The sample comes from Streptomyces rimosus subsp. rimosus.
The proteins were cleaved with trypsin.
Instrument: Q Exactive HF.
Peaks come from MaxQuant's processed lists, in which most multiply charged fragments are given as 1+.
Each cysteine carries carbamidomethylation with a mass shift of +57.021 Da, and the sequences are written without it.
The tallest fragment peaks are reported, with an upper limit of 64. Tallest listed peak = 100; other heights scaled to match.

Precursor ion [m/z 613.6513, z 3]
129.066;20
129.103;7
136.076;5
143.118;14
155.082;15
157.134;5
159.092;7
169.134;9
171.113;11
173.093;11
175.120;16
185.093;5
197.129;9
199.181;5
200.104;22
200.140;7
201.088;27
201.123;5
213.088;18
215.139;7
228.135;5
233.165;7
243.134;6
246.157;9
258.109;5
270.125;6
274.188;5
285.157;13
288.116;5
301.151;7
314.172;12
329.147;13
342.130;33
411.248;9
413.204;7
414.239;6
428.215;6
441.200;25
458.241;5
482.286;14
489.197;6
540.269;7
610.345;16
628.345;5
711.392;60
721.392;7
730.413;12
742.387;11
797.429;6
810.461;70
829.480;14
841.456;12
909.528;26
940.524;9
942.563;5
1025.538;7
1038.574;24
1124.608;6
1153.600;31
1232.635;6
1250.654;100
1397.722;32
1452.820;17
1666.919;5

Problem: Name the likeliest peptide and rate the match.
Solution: GAAELFPDEVVTQAHVR (confidence 99%)

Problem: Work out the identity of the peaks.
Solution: [(129.066, "b2"), (173.093, "internal-AE-CO"), (175.120, "y1"), (185.093, "internal-PD-CO"), (200.104, "b3"), (201.088, "internal-AE"), (201.123, "internal-VT"), (213.088, "internal-PD"), (215.139, "internal-EL-CO"), (243.134, "internal-EL"), (274.188, "y2"), (301.151, "a4"), (314.172, "internal-AEL"), (329.147, "b4"), (342.130, "internal-PDE"), (411.248, "y3"), (441.200, "internal-PDEV"), (482.286, "y4"), (489.197, "internal-FPDE"), (540.269, "internal-PDEVV"), (610.345, "y5"), (711.392, "y6"), (810.461, "y7"), (909.528, "y8"), (1038.574, "y9"), (1153.600, "y10"), (1232.635, "y11-H2O"), (1250.654, "y11"), (1397.722, "y12")]

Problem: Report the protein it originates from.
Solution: Fatty acid oxidation complex subunit alpha (fadJ2, A0ABY3YXY3), residues 10 to 26.